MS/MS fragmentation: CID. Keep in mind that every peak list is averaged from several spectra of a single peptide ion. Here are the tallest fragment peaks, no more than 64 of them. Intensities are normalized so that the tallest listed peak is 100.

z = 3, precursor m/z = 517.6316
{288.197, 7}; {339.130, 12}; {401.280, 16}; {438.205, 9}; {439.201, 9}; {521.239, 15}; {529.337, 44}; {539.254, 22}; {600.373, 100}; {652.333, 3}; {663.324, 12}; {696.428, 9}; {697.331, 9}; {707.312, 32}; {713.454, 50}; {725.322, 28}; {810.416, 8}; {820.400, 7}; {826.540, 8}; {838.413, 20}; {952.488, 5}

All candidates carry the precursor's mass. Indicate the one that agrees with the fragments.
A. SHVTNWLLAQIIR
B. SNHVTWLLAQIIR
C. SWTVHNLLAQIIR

SNHVTWLLAQIIR, option B. The number of matched b and y ions is 9 for A, 11 for B and 8 for C.

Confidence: 0.99
Peak assignments: 600.373 y5 | 713.454 y6 | 529.337 y4 | 707.312 b6-H2O | 725.322 b6 | 539.254 b5 | 838.413 b7 | 401.280 y3 | 521.239 b5-H2O | 339.130 b3 | 438.205 b4 | 696.428 y6-NH3 | 697.331 a6 | 826.540 y7 | 810.416 a7 | 820.400 b7-H2O | 288.197 y2